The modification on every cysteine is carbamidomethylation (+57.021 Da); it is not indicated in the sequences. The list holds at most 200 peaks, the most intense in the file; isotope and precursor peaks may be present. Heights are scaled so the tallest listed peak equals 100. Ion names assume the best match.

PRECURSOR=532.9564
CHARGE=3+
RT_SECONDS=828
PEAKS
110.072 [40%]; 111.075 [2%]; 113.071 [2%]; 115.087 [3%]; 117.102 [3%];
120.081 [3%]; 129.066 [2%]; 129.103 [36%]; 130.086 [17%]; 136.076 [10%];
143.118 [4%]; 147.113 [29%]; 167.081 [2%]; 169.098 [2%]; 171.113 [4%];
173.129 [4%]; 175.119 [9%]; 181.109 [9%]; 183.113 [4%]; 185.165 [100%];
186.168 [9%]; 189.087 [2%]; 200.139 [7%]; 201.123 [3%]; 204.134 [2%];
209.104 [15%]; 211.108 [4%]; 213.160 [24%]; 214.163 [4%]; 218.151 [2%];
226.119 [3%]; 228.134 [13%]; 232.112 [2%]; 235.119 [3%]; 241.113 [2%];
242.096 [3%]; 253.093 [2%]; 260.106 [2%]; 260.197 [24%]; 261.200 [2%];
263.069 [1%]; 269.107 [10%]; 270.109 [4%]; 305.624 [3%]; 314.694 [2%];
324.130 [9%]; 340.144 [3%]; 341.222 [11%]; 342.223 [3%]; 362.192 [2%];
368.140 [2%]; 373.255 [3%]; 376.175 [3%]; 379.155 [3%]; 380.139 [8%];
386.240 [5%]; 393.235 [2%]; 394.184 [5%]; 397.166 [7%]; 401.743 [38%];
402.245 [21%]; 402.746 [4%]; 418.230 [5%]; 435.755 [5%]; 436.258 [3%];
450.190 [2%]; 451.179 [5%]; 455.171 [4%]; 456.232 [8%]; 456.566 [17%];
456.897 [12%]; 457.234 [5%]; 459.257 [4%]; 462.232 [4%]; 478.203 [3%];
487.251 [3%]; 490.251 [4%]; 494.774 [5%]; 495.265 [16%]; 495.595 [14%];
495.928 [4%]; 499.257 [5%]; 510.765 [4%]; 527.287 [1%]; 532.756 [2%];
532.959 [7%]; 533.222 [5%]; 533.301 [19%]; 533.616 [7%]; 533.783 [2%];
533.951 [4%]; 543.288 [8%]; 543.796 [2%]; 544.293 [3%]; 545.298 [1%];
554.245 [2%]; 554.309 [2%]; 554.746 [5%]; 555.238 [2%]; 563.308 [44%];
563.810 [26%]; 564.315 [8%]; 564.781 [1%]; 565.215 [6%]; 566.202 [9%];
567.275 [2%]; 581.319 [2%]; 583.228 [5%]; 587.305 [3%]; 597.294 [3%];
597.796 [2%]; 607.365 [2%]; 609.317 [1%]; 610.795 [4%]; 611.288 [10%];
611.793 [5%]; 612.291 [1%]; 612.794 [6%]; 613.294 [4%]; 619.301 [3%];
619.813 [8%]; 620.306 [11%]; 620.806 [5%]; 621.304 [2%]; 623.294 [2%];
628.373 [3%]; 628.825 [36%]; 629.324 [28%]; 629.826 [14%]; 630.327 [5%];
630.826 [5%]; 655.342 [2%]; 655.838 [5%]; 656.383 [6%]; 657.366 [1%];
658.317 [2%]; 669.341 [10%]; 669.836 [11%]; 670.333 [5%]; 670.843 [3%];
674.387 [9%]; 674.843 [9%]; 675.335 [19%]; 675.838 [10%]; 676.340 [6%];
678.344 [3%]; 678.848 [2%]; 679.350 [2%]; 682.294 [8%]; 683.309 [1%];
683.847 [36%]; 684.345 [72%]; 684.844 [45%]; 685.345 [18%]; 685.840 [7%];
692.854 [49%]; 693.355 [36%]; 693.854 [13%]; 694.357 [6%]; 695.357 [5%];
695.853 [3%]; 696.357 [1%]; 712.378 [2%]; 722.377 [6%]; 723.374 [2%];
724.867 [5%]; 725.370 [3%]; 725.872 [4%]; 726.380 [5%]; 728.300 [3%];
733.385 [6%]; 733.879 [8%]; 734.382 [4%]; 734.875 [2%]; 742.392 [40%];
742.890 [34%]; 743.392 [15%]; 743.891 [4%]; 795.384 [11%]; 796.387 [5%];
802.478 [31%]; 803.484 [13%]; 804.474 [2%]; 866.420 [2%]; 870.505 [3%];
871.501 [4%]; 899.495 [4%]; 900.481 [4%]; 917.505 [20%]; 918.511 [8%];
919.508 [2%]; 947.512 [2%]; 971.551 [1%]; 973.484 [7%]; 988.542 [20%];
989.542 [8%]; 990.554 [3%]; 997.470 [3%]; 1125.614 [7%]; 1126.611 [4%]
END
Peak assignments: [(147.113, "y_1"), (260.197, "y_2"), (674.387, "y_5"), (802.478, "y_6"), (401.743, "y_6^2+"), (917.505, "y_7"), (459.257, "y_7^2+"), (988.542, "y_8"), (494.774, "y_8^2+"), (1125.614, "y_9"), (563.308, "y_9^2+"), (628.825, "y_10^2+"), (692.854, "y_11^2+"), (462.232, "y_11^3+"), (742.392, "y_12^2+"), (495.265, "y_12^3+"), (213.160, "b_2"), (341.222, "b_3"), (609.317, "b_5"), (795.384, "b_7"), (669.341, "b_11^2+"), (129.103, "y_1-H2O"), (130.086, "y_1-NH3"), (899.495, "y_7-H2O"), (900.481, "y_7-NH3"), (619.813, "y_10-H2O^2+"), (620.306, "y_10-NH3^2+"), (683.847, "y_11-H2O^2+"), (684.345, "y_11-NH3^2+"), (733.385, "y_12-H2O^2+"), (733.879, "y_12-NH3^2+"), (185.165, "a_2"), (581.319, "a_5"), (527.287, "precursor-NH3^3+"), (532.959, "precursor^3+"), (181.109, "internal-HA-CO"), (200.139, "internal-VQ-CO"), (209.104, "internal-HA"), (228.134, "internal-VQ"), (232.112, "internal-QM-CO"), (241.113, "internal-MH-CO"), (260.106, "internal-QM"), (269.107, "internal-MH"), (324.130, "internal-HAN(+0.98)"), (340.144, "internal-MHA"), (397.166, "internal-QMH"), (455.171, "internal-MHAN(+0.98)"), (543.288, "internal-KREE"), (110.072, "H immonium"), (111.075, "H immonium M+1"), (186.168, "a_2 M+1"), (214.163, "b_2 M+1"), (261.200, "y_2 M+1"), (270.109, "internal-MH M+1"), (342.223, "b_3 M+1"), (402.245, "y_6^2+ M+1"), (402.746, "y_6^2+ M+2"), (495.595, "y_12^3+ M+1"), (495.928, "y_12^3+ M+2"), (544.293, "internal-KREE M+1"), (545.298, "internal-KREE M+2"), (563.810, "y_9^2+ M+1"), (564.315, "y_9^2+ M+2"), (620.806, "y_10-NH3^2+ M+1"), (621.304, "y_10-NH3^2+ M+2"), (629.324, "y_10^2+ M+1"), (629.826, "y_10^2+ M+2"), (630.327, "y_10^2+ M+3"), (669.836, "b_11^2+ M+1"), (670.333, "b_11^2+ M+2"), (670.843, "b_11^2+ M+3"), (684.844, "y_11-NH3^2+ M+1"), (685.345, "y_11-NH3^2+ M+2"), (685.840, "y_11-NH3^2+ M+3"), (693.355, "y_11^2+ M+1"), (693.854, "y_11^2+ M+2"), (694.357, "y_11^2+ M+3"), (734.382, "y_12-NH3^2+ M+1"), (734.875, "y_12-NH3^2+ M+2"), (742.890, "y_12^2+ M+1"), (743.392, "y_12^2+ M+2"), (743.891, "y_12^2+ M+3"), (796.387, "b_7 M+1"), (803.484, "y_6 M+1"), (804.474, "y_6 M+2"), (918.511, "y_7 M+1"), (919.508, "y_7 M+2"), (989.542, "y_8 M+1"), (990.554, "y_8 M+2"), (1126.611, "y_9 M+1")]
Candidate sequences:
  IVQMHAN(+0.98)KREEIK | 90%
Mass error: +1.3 ppm | Matched intensity: 74% | Bonds covered: 10 of 12 | Species: Photorhabdus laumondii | Residues the ladder does not order: R9-E11

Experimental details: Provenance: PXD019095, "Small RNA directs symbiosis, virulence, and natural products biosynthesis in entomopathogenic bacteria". The sample material stems from Photorhabdus laumondii. Digestion protease: trypsin. Instrument for these spectra: Q Exactive.